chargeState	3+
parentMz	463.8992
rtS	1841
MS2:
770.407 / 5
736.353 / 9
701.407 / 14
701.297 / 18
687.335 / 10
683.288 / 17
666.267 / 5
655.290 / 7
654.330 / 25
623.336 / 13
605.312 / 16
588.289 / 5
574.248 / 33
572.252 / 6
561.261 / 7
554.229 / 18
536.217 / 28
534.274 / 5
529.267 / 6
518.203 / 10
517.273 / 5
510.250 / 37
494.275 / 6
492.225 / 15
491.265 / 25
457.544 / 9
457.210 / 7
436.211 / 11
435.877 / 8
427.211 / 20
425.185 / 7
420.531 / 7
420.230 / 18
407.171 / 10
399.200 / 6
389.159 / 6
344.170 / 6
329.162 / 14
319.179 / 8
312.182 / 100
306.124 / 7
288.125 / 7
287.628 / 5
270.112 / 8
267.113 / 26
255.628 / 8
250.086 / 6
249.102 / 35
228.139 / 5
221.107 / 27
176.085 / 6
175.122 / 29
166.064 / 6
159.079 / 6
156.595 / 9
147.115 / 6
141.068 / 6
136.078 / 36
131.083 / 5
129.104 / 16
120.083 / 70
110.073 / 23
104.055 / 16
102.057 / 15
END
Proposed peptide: KFSGNAMYATSGR (confidence 99%)
Elemental formula: C59H92N18O19S
Theoretical neutral mass: 1388.6507 Da
Precursor error: +18.0 ppm
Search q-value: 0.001
Precursor neutral mass: 1388.676 Da
Order not fixed by the main ion series: K1-G4, A9-T10, S11-G12
Fragment ions: 175.12 is y1, 319.18 is y3, 491.27 is y5, 654.33 is y6, 420.23 is b4, 534.27 is b5, 605.31 is b6, 736.35 is b7, 588.29 is b6-NH3, 104.06 is imm. M, 120.08 is imm. F, 136.08 is imm. Y
Apparently also in the isolation window: EHGTEFLM[Oxidation]DHR, charge 3, m/z 463.21; its peaks: 267.11 is b2, 312.18 is y2, 425.19 is b4, 427.21 is y3, 554.23 is b5, 574.25 is y4, 687.34 is y5, 701.30 is b6

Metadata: Conditions of this sample: material: bacterial cells; medium: meat simulation medium; time: exponential growth phase. The digesting enzyme was trypsin. How were the spectra acquired? On Q Exactive HF-X, using HCD.